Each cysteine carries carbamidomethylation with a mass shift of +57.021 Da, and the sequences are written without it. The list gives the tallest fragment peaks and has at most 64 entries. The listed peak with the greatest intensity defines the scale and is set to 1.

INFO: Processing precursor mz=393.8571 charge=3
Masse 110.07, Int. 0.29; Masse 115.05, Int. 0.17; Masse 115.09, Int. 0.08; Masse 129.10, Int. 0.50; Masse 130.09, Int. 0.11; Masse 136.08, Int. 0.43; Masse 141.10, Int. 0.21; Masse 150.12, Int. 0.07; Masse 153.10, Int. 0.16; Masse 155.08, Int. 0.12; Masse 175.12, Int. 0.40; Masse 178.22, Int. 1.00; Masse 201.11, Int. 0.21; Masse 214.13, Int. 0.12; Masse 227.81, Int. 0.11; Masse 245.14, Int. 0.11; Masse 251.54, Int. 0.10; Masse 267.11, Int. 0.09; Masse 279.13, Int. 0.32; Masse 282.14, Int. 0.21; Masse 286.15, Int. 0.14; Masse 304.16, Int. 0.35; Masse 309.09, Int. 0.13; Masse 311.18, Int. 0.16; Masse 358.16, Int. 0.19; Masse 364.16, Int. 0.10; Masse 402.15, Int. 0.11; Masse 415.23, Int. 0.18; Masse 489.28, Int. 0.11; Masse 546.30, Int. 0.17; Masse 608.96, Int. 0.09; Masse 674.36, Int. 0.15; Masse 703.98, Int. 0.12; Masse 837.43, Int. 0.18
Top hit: NPMYQK[GG]ER 99%
PTMs: a diglycine remnant of ubiquitin on K6; Elemental formula: C49H78N16O16S; Precursor mass error: -0.7 ppm; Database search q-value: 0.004; Protein: Splicing factor, proline- and glutamine-rich (SFPQ, P23246); Position in protein: 467-474; Taxon: Homo sapiens; Observed mass: 1178.549 Da; Residues whose order the peaks leave open: N1-M3
Labelled peaks:
y1	175.12
y2	304.16
y3	546.30
y4	674.36
y5	837.43
y2-H2O	286.15
Imm-Y	136.08

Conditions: The material is from Homo sapiens. Sample conditions: strain: HEK293T; material: cells; genotype: mysterin ATPase mutant (K2426A/K2775A) overexpression; extract: K-ε-GG ubiquitin remnant peptide enrichment. The proteins underwent trypsin digestion. Acquired on Orbitrap Fusion Lumos with HCD.